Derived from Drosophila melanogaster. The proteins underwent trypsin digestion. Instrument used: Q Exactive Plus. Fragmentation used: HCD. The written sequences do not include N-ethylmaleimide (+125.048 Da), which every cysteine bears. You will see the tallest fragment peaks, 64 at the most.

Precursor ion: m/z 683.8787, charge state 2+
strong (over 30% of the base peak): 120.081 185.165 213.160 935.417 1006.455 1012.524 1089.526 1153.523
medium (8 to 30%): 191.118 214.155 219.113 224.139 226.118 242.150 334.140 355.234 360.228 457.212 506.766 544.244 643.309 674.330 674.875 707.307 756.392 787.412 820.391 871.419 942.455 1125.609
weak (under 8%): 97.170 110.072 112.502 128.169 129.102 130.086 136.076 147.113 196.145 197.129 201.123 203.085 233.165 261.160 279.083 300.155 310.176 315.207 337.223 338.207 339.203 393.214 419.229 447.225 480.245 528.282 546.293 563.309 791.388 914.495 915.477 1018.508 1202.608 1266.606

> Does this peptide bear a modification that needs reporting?
None to report.

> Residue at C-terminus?
It is arginine (R).

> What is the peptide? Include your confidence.
QLLPQITVCAR
Probability correct: 99%

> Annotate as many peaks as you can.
{"a2": 214.155, "b2-H2O": 224.139, "b2": 242.150, "b3-H2O": 337.223, "b3-NH3": 338.207, "int LPQ": 339.203, "b3": 355.234, "y8 2+": 506.766, "y9 2+": 563.309, "y5": 674.330, "precursor-H2O 2+": 674.875, "y6": 787.412, "y7": 915.477, "y8": 1012.524, "y9": 1125.609}
Apparently also in the isolation window: VLFADLYSM(ox)YK [z=2] - y1 147.113, b2 213.160, y2 310.176, b3 360.228, y3 457.212, y4 544.244, b5 546.293, y5 707.307, y6 820.391, y7 935.417, y8 1006.455, y9 1153.523, y10 1266.606